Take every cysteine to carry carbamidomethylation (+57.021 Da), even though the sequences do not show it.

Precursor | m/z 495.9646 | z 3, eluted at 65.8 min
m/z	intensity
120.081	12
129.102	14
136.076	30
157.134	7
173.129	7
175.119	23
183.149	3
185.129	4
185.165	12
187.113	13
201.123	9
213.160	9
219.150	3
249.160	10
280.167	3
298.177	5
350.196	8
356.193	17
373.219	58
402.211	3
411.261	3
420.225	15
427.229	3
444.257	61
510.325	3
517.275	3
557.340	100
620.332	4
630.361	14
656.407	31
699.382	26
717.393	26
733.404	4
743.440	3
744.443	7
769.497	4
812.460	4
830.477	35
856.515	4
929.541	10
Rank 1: KQYPISLVLAPTR
Certainty: almost certain
Monoisotopic mass: 1484.8715 Da
Mass error: +0.3 ppm
Intensity explained: 92%
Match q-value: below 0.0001
Order taken from the database: K1-Y3, P11-T12
Fragment ions: 120.081 = b2-H2O^2; 136.076 = Imm-Y; 157.134 = int(LA-CO); 173.129 = int(IS-CO); 175.119 = y1; 185.129 = int(LA); 185.165 = int(LV-CO); 187.113 = y3^2; 201.123 = int(IS); 213.160 = int(LV); 280.167 = int(PIS-H2O); 298.177 = int(PIS); 350.196 = b6-H2O^2; 356.193 = y3-NH3; 373.219 = y3; 402.211 = b3-H2O; 411.261 = int(PISL); 420.225 = b3; 427.229 = y4-NH3; 444.257 = y4; 510.325 = int(PISLV); 517.275 = b4; 557.340 = y5; 630.361 = b5; 656.407 = y6; 699.382 = b6-H2O; 717.393 = b6; 743.440 = precursor^2; 769.497 = y7; 812.460 = b7-H2O; 830.477 = b7; 929.541 = b8

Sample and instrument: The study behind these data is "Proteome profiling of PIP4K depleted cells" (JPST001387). The sample comes from Homo sapiens. The sample was digested using trypsin. MS instrument: Q Exactive.